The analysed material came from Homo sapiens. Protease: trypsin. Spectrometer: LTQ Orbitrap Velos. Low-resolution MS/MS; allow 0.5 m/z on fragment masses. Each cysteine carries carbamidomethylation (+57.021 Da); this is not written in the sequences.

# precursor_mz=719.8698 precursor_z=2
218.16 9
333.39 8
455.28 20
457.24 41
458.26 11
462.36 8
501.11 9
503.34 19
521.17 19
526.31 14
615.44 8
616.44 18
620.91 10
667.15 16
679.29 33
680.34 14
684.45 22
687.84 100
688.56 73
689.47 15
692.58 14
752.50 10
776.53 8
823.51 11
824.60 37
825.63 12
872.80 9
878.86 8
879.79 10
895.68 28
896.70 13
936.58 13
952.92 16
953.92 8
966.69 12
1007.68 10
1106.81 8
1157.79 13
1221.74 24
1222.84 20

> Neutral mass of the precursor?
The value is 1437.725 Da, the product of (m/z − 1.00728) and 2.

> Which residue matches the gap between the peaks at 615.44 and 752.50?
They sit 137.06 apart, and that matches histidine (H) (residue mass 137.06).

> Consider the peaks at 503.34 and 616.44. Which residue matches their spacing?
Spacing 113.10 -> leucine or isoleucine (L/I), residue mass 113.08.

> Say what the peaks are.
824.60: y8 | 895.68: y9 | 1221.74: b12 | 1222.84: b12 isotope | 455.28: b4-H2O | 503.34: y5 | 616.44: y6 | 526.31: b5-H2O | 936.58: b9 | 896.70: y9 isotope | 825.63: y8 isotope | 966.69: y10 | 823.51: b8 | 1007.68: b10 | 752.50: b7 | 218.16: y2 | 1106.81: b11 | 333.39: y3 | 615.44: b6

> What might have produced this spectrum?
[-17.0265]-QM[+15.9949]LTAAHALAVDAK [99%]

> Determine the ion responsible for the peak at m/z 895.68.
You are looking at y9 at m/z 895.68, which corresponds to the last 9 residues (AHALAVDAK), charge 1+.

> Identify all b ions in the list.
b6, b7, b8, b9, b10, b11 and b12.